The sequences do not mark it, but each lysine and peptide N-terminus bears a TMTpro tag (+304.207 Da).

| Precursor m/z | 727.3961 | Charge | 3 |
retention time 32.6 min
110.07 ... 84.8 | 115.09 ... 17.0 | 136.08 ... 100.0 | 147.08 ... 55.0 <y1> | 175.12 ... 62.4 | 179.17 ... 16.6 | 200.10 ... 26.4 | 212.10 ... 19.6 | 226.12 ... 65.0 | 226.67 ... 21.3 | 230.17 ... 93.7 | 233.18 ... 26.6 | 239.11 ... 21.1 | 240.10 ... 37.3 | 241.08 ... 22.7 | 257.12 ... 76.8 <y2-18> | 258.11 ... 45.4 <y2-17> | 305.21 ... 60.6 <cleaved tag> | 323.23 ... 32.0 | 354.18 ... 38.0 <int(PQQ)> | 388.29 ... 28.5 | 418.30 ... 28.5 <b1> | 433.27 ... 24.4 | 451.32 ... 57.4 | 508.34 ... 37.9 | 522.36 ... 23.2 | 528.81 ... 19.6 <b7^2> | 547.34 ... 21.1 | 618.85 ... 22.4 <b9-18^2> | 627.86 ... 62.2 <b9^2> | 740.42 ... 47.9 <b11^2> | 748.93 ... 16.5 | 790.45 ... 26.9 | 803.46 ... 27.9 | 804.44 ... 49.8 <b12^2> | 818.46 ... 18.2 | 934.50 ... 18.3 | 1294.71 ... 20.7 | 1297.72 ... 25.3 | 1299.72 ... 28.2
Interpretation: LANRAPEPTPQQVAQQQ
How sure: high, 90%
Elemental formula: C87[13C]7H155N27[15N]2O30
Precursor error: -0.3 ppm
Protein's organism: Homo sapiens
Measured neutral mass: 2179.166 Da
Residues the ladder does not order: A2-E7, P8-T9, P10-Q11, V13-Q16

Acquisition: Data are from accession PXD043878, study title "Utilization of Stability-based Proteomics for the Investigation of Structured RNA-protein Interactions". This one is from Homo sapiens. Experimental condition: strain: LNCaP; material: nuclear lysate. Protease for the digest: trypsin. Acquisition details: instrument Orbitrap Exploris 480, fragmentation HCD.